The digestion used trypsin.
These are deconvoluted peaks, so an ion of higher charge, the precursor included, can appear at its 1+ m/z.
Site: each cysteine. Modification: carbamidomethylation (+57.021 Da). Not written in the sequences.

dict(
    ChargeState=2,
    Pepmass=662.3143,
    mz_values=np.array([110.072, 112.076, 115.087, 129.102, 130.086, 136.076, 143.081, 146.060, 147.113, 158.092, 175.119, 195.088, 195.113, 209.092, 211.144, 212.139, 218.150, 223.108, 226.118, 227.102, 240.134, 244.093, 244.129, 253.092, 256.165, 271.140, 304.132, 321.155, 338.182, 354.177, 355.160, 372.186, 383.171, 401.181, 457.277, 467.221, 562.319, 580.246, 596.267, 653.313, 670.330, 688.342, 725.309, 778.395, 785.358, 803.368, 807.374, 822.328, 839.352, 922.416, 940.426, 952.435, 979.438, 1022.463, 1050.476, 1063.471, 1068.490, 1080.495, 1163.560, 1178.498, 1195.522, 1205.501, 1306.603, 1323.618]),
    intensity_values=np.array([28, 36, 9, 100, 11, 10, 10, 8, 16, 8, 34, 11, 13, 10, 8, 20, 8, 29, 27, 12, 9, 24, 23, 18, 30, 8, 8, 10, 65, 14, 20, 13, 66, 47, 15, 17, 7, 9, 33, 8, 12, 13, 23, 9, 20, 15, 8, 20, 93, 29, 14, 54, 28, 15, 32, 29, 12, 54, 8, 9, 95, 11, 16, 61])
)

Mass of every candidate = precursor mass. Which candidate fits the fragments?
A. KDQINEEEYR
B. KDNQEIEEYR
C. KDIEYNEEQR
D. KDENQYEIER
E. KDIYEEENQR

It's A: KDQINEEEYR.

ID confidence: 99%
Labelled peaks:
mz,ion
175.12,y1+ +R
338.18,y2+ +Y
467.22,y3+ +E
596.27,y4+ +E
725.31,y5+ +E
839.35,y6+ +N
952.44,y7+ +I
1080.50,y8+ +Q
1195.52,y9+ +D
244.13,b2+ +KD
372.19,b3+ +Q
158.09,y1-NH3+
321.16,y2-NH3+
822.33,y6-NH3+
1063.47,y8-NH3+
1178.50,y9-NH3+
226.12,b2-H2O+
227.10,b2-NH3+
354.18,b3-H2O+
355.16,b3-NH3+
653.31,parent-H2O++
1323.62,parent+
244.09,int DQ
136.08,immonium Y